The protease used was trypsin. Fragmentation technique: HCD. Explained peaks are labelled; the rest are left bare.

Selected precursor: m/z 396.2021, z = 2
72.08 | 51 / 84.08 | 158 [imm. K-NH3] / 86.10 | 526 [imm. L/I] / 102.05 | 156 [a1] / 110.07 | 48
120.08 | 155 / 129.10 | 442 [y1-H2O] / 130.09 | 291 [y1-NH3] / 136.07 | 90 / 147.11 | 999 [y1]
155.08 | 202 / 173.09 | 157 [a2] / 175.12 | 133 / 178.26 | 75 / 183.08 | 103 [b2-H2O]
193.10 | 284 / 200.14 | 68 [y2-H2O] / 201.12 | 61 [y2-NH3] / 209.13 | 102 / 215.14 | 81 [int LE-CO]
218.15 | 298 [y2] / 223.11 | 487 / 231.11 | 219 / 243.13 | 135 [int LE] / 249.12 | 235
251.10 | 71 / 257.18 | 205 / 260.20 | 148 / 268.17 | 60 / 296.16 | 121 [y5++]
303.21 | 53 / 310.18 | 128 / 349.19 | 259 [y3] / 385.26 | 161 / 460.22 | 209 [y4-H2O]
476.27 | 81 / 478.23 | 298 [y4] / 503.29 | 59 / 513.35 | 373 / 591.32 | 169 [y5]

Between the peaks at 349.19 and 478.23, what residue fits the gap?
The spacing of 129.04 matches glutamate (E), whose residue mass is 129.04.

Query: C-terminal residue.
Residue: lysine (K).

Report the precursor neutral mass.
790.390 Da, the result of (m/z minus 1.00728) times 2.

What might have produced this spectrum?
EALEMAK
P(correct): 98%

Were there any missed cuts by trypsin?
None.

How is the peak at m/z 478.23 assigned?
Peak at m/z 478.23, assigned y4: the last 4 residues (EMAK), charge 1+.